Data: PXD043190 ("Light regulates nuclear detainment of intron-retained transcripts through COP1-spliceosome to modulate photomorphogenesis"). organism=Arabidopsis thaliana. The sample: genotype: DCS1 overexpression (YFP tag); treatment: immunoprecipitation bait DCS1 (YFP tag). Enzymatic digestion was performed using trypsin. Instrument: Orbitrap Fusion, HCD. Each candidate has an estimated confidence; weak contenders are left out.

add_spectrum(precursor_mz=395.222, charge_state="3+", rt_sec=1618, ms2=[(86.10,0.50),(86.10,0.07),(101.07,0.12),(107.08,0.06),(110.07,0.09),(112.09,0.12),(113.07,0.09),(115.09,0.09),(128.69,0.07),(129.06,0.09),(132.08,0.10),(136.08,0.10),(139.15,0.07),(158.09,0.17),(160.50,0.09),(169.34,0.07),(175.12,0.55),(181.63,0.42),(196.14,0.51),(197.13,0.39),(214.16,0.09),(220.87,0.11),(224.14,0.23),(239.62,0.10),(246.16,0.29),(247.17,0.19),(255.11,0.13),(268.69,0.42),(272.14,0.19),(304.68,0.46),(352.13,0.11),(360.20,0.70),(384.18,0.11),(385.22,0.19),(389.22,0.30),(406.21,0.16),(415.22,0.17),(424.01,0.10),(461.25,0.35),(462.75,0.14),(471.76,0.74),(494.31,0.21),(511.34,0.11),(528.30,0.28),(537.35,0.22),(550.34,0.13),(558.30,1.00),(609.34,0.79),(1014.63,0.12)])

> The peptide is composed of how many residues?
Residue count: 10.

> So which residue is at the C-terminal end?
Arginine [R].

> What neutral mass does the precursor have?
A neutral mass of 1182.644 Da follows from (m/z − 1.00728) × 3.

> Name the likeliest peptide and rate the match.
QLIRDPTNAR
Estimated probability: 99%

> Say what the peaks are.
86.10 is imm. L/I | 101.07 is a1+ | 112.09 is imm. R-NH3 | 158.09 is y1-NH3+ | 175.12 is y1+ | 214.16 is a2+ | 224.14 is b2-H2O+ | 246.16 is y2+ | 247.17 is b4-H2O++ | 272.14 is internal RD | 304.68 is b5-H2O++ | 360.20 is y3+ | 385.22 is internal IRD | 389.22 is p-H2O+++ | 406.21 is y7-H2O++ | 415.22 is y7++ | 461.25 is y4+ | 462.75 is y8-H2O++ | 471.76 is y8++ | 494.31 is b4-NH3+ | 511.34 is b4+ | 528.30 is y9++ | 558.30 is y5+ | 609.34 is b5-NH3+